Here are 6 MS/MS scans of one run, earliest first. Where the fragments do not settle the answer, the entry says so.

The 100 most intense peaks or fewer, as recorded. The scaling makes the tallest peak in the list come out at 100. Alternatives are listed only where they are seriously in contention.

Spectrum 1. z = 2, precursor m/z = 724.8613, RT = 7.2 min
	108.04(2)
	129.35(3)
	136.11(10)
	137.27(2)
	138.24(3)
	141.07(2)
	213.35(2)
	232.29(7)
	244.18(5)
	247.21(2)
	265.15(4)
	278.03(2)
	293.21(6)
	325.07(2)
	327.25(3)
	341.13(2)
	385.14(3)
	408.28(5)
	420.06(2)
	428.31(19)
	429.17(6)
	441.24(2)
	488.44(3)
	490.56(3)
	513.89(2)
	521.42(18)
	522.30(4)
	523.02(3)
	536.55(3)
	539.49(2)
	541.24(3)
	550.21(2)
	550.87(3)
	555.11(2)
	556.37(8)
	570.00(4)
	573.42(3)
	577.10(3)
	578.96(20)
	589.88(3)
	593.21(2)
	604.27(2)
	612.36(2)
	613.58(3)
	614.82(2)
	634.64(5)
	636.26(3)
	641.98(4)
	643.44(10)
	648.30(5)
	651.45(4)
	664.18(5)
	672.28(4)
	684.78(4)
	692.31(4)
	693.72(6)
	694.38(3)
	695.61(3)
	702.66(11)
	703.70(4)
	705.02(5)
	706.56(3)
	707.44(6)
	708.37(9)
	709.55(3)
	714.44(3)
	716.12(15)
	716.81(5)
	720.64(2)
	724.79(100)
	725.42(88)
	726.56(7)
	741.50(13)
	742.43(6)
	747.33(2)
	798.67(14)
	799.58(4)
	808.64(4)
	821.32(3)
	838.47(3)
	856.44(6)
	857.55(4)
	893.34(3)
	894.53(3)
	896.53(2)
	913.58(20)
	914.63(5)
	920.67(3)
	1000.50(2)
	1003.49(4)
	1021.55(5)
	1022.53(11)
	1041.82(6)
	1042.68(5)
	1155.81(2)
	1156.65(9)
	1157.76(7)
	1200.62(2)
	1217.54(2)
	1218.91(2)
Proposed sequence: YEDKDGK(cam)QPVGR
Estimated probability: 0.55
Runners-up: YEDK(cam)DGKQPVGR (prob. 0.15)
Too few site-determining ions to place the modification firmly.
Matched peaks, taking the likeliest candidate: 232.29 y2; 428.31 y4; 556.37 y5; 741.50 y6; 798.67 y7; 913.58 y8; 1041.82 y9; 521.42 y9++; 1156.65 y10; 578.96 y10++; 643.44 y11++; 293.21 b2; 408.28 b3; 651.45 b5; 708.37 b6; 1021.55 b8; 896.53 y8-NH3; 1003.49 b8-H2O; 1200.62 b10-NH3; 265.15 a2; 716.12 precursor-H2O++; 429.17 y4 isotope; 709.55 b6 isotope; 742.43 y6 isotope; 799.58 y7 isotope; 914.63 y8 isotope; 1157.76 y10 isotope

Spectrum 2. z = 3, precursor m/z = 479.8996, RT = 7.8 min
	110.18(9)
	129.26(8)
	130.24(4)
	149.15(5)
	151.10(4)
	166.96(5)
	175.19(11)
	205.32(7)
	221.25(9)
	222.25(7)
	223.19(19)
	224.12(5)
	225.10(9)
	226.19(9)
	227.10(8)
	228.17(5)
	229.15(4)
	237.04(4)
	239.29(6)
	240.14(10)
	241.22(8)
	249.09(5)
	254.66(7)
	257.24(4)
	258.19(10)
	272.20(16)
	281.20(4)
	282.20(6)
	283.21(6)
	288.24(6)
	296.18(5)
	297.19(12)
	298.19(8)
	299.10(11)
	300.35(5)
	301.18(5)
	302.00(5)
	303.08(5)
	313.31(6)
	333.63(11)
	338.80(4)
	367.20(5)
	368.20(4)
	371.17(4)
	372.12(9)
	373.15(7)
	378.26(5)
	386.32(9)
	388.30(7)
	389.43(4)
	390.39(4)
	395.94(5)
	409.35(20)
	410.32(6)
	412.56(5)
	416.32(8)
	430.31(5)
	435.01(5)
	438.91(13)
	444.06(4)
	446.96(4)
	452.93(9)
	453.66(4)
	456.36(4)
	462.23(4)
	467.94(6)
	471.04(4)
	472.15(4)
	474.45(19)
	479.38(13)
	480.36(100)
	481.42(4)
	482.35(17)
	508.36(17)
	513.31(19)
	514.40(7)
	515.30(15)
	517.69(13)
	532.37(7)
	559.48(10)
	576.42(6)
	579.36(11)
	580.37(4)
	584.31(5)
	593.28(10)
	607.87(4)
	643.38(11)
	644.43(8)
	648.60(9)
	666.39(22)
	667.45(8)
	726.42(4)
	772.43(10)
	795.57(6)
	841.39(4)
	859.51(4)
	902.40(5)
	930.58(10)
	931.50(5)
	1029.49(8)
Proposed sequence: NRN(deam)EQESAVHPR
Estimated probability: 0.60
Runners-up: N(deam)RNEQESAVHPR (prob. 0.30)
Too few site-determining ions to place the modification firmly.
From protein: Drebrin-like protein (DBNL, Q9UJU6)
Matched peaks, taking the likeliest candidate: 175.19 y1; 272.20 y2; 409.35 y3; 508.36 y4; 579.36 y5; 666.39 y6; 333.63 y6++; 223.19 y6+++; 795.57 y7; 462.23 y8++; 386.32 b3; 258.19 b4++; 643.38 b5; 772.43 b6; 859.51 b7; 430.31 b7++; 1029.49 b9; 841.39 b7-H2O; 515.30 b4 or b9++; 110.18 imm H; 410.32 y3 isotope; 580.37 y5 isotope; 667.45 y6 isotope

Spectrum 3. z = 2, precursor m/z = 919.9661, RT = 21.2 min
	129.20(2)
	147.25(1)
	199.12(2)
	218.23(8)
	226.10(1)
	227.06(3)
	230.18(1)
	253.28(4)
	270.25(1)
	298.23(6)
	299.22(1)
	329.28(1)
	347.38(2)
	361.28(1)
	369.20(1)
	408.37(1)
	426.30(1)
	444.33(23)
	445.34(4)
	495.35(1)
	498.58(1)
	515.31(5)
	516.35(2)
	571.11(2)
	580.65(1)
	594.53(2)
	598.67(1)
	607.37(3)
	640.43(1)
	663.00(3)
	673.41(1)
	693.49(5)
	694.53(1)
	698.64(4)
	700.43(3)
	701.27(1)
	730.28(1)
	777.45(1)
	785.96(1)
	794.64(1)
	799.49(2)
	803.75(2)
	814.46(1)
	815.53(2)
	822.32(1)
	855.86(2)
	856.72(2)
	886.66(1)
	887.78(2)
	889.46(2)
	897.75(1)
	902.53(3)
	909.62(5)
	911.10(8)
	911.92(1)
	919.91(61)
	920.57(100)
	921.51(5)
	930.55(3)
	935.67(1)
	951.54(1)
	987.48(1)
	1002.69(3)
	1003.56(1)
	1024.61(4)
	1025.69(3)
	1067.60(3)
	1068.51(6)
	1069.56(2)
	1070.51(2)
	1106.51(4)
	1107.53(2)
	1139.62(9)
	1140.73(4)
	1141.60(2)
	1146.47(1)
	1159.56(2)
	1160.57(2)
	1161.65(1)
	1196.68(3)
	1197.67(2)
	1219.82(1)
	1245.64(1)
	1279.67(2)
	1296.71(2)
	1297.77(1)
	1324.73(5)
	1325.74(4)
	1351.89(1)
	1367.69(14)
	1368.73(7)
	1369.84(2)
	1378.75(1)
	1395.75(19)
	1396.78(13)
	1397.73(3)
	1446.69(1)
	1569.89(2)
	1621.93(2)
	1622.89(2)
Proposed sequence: LRPQVVTDDDGQAPEAK
Estimated probability: 0.99
Precursor error: +0.3 ppm | From protein: Adipocyte plasma membrane-associated protein (APMAP, Q9HDC9)
Matched peaks: 147.25 y1; 218.23 y2; 347.38 y3; 444.33 y4; 515.31 y5; 700.43 y7; 815.53 y8; 408.37 y8++; 930.55 y9; 1146.47 y11; 1245.64 y12; 1569.89 y15; 270.25 b2; 495.35 b4; 594.53 b5; 693.49 b6; 794.64 b7; 909.62 b8; 1024.61 b9; 1139.62 b10; 1196.68 b11; 1324.73 b12; 663.00 b12++; 1395.75 b13; 698.64 b13++; 1621.93 b15; 129.20 y1-H2O; 329.28 y3-H2O; 426.30 y4-H2O; 253.28 b2-NH3; 777.45 b7-NH3; 1378.75 b13-NH3; 1296.71 a12; 911.10 precursor-H2O++; 445.34 y4 isotope; 516.35 y5 isotope; 694.53 b6 isotope; 701.27 y7 isotope; 1025.69 b9 isotope; 1140.73 b10 isotope; 1197.67 b11 isotope; 1325.74 b12 isotope; 1396.78 b13 isotope; 1622.89 b15 isotope

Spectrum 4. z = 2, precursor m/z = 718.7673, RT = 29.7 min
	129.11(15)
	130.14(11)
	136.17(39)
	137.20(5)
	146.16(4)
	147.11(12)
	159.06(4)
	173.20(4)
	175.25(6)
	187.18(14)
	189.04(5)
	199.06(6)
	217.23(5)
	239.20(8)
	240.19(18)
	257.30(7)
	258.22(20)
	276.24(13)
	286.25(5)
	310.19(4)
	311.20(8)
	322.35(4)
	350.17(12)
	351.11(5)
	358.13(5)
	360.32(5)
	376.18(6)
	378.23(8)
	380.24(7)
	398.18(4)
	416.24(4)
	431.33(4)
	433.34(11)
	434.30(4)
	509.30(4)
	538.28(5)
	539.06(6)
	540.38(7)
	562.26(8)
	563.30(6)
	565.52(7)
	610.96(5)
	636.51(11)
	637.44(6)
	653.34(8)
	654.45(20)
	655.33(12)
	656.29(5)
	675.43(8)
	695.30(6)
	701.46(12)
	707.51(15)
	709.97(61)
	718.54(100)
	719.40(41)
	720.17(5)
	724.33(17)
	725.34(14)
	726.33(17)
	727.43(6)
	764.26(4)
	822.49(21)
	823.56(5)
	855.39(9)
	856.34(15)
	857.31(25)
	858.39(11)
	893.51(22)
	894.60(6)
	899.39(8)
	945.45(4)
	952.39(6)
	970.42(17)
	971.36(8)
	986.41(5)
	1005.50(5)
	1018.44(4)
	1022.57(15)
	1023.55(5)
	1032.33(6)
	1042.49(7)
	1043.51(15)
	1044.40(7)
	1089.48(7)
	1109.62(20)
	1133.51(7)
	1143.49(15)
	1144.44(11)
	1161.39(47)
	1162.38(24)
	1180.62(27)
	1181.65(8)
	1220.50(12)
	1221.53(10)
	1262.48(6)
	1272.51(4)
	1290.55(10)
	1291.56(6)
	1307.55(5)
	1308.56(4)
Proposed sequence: ESSYAC(cam)YYDEK with a sodium ion in place of a proton (+21.982 Da); the site is not settled
Estimated probability: 0.90
From protein: Legumain (LGMN, Q99538)
Matched peaks: 147.11 y1; 276.24 y2; 899.39 y6; 970.42 y7; 1133.51 y8; 1220.50 y9; 610.96 y9++; 1307.55 y10; 654.45 y10++; 217.23 b2; 538.28 b5; 1161.39 b9; 129.11 y1-H2O; 952.39 y7-H2O; 199.06 b2-H2O; 286.25 b3-H2O; 1272.51 b10-H2O; 189.04 a2; 1290.55 b10 or y10-NH3; 709.97 precursor-H2O++; 136.17 imm Y; 971.36 y7 isotope; 1162.38 b9 isotope; 1221.53 y9 isotope; 1308.56 y10 isotope

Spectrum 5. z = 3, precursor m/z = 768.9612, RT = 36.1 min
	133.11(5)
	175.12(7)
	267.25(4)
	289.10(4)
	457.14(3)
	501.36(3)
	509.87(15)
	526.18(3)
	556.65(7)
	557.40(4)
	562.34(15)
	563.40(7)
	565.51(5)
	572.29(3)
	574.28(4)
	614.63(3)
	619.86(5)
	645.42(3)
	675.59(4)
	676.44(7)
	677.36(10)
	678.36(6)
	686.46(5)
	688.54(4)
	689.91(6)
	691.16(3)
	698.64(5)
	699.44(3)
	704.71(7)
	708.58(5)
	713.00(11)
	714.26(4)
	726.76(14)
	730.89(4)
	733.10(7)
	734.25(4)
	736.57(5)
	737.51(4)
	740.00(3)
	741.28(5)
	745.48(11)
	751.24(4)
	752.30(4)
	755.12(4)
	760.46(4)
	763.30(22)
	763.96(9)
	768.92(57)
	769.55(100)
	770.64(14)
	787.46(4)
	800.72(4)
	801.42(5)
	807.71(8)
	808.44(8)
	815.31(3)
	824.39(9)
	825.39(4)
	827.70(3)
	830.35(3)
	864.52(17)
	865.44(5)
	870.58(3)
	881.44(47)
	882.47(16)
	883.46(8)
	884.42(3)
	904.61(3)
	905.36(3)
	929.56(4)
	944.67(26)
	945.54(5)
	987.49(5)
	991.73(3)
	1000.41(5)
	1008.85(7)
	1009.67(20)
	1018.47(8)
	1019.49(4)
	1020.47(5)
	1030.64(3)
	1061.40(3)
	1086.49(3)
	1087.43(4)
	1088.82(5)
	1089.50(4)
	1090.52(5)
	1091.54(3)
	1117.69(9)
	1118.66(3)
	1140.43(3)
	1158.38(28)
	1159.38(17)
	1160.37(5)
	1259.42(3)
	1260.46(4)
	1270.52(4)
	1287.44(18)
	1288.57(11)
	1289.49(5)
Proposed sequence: AGC(cam)EC(cam)LNESDEHGFDNC(cam)LR and a sodium ion in place of a proton (+21.982 Da), position not fixed by the fragments
Estimated probability: 0.90
From protein: Thioredoxin-like protein 1 (TXNL1, O43396)
Matched peaks: 175.12 y1; 562.34 y4; 677.36 y5; 824.39 y6; 881.44 y7; 1018.47 y8; 509.87 y8++; 574.28 y9++; 675.59 y11++; 807.71 y13++; 864.52 y14++; 944.67 y15++; 1008.85 y16++; 1088.82 y17++; 1117.69 y18++; 289.10 b3; 1158.38 b10; 1287.44 b11; 713.00 b12++; 741.28 b13++; 929.56 b16++; 1009.67 b17++; 1140.43 b10-H2O; 763.30 precursor-H2O+++; 563.40 y4 isotope; 825.39 y6 isotope; 882.47 y7 isotope; 1019.49 y8 isotope; 1159.38 b10 isotope; 1288.57 b11 isotope

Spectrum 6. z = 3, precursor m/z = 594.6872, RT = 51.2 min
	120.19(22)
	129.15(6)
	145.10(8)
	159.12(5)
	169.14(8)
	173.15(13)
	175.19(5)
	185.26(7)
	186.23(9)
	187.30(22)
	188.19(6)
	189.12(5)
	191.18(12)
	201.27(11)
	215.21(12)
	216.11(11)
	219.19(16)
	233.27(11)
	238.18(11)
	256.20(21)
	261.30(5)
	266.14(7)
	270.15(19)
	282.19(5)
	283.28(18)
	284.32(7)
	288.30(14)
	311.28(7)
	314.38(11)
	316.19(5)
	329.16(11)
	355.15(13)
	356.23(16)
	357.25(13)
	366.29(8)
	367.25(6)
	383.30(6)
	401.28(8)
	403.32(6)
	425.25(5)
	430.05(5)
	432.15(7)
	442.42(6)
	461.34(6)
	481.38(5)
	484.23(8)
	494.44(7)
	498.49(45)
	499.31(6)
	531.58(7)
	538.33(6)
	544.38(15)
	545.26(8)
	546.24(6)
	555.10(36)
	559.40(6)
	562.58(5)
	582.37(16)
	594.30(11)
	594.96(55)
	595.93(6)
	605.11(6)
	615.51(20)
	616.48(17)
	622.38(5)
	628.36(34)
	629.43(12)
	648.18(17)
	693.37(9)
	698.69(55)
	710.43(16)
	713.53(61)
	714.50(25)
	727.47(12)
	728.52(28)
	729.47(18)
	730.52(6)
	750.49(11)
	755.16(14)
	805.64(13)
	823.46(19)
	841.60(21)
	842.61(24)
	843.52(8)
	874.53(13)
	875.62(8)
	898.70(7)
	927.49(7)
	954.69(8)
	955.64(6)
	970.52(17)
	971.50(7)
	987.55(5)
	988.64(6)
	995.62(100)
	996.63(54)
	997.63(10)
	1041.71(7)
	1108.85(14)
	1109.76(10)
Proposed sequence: ATTITSVLPK(cam)PALVASR
Estimated probability: 0.70
Matched peaks: 175.19 y1; 713.53 y7; 898.70 y8; 995.62 y9; 498.49 y9++; 1108.85 y10; 555.10 y10++; 648.18 y12++; 698.69 y13++; 755.16 y14++; 805.64 y15++; 173.15 b2; 316.19 y3-NH3; 256.20 b3-H2O; 145.10 a2; 714.50 y7 isotope; 996.63 y9 isotope; 1109.76 y10 isotope

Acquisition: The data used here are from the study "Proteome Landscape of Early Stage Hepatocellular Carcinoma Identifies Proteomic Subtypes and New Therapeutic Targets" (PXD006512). Species of origin: Homo sapiens. Proteomic profiling of tumor and paired non-tumor liver tissues from patients with early-stage hepatocellular carcinoma, used to define proteomic subtypes with different clinical outcomes and candidate therapeutic targets. Each sample was pre-fractionated and analysed label-free. The digesting enzyme was trypsin. Fragmentation by HCD; spectra measured on Orbitrap Fusion. Fragment tolerance: 0.5 m/z.